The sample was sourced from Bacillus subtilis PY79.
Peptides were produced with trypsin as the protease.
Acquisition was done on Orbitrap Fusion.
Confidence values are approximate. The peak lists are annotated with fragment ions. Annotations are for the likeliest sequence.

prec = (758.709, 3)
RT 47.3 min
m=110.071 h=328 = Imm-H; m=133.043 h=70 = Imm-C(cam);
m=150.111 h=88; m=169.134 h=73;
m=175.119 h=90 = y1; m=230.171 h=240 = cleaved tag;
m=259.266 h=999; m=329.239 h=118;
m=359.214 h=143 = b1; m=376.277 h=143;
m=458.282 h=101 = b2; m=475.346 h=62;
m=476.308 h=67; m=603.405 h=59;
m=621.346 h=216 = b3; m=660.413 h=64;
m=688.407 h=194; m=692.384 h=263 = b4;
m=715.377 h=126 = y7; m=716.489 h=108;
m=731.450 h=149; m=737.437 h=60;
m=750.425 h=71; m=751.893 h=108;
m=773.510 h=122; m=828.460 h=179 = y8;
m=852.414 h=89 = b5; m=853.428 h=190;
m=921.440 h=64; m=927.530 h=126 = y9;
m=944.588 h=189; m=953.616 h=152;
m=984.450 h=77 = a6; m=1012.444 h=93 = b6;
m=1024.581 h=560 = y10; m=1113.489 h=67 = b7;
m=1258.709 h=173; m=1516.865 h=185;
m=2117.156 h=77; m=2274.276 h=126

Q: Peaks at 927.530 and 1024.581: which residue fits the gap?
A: The gap is 97.051, which matches proline (P), residue mass 97.053.

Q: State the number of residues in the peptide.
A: It contains 18 residues.

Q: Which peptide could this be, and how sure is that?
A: [TMT6plex]-EVYAC[Carbamidomethyl]C[Carbamidomethyl]THPVLSGPAVER (high, 99%)

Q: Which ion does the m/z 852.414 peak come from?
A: m/z 852.414 is due to b5, that is, the first 5 residues (EVYAC), charge 1+.

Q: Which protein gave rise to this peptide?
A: Ribose-phosphate pyrophosphokinase (prs, P14193), residues 247 to 264.